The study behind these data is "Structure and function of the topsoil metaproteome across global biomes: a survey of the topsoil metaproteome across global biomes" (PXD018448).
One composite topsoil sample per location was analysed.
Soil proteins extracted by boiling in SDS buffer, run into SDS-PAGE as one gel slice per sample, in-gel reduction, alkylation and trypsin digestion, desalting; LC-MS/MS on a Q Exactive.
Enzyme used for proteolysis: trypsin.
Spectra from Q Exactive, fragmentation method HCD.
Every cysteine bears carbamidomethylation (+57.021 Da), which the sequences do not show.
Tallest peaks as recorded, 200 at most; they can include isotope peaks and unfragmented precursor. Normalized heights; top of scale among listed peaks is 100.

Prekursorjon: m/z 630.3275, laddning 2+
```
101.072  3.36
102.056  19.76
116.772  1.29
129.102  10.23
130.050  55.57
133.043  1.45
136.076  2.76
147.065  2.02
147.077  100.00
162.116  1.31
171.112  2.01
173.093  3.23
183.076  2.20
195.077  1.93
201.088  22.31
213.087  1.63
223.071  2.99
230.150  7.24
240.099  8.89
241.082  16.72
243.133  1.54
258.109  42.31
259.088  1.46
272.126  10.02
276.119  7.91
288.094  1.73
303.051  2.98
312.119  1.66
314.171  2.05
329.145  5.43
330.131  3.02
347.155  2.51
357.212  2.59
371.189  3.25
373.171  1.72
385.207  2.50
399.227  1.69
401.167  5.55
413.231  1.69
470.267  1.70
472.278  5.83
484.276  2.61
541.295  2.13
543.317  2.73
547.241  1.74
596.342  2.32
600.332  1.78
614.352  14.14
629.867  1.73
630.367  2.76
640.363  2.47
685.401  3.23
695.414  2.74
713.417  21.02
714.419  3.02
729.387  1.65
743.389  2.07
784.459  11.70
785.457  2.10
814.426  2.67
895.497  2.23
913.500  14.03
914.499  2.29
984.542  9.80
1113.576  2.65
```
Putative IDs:
- TKLEAAVAEAEQ, 0.99
Mods: none
Chemical formula: C53H90N14O21
Calculated monoisotopic mass: 1258.6405 Da
Precursor error: -0.0 ppm
Explained intensity: 82%
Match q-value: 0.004
Cleavage: one end was not made by the enzyme
Peaks accounted for: 147.077 [y1], 130.050 [y1-NH3], 258.109 [y2-H2O], 201.088 [EA internal], 713.417 [b7], 102.056 [immonium E], 614.352 [b6], 913.500 [b9], 784.459 [b8], 272.126 [EAA internal], 984.542 [b10], 276.119 [y2], 230.150 [b2], 472.278 [b4], 401.167 [AEAE internal], 329.145 [y3-H2O], 101.072 [immonium Q], 173.093 [EA-CO internal], 714.419 [b7 iso1], 330.131 [y3-NH3], 695.414 [b7-H2O], 543.317 [b5], 1113.576 [b11], 357.212 [b7 2+], 347.155 [y3], 385.207 [LEAA internal], 596.342 [b6-H2O], 914.499 [b9 iso1], 895.497 [b9-H2O], 183.076 [EA-H2O internal], 785.457 [b8 iso1], 314.171 [LEA internal], 171.112 [AV internal], 547.241 [y5], 243.133 [LE internal], 259.088 [y2-NH3]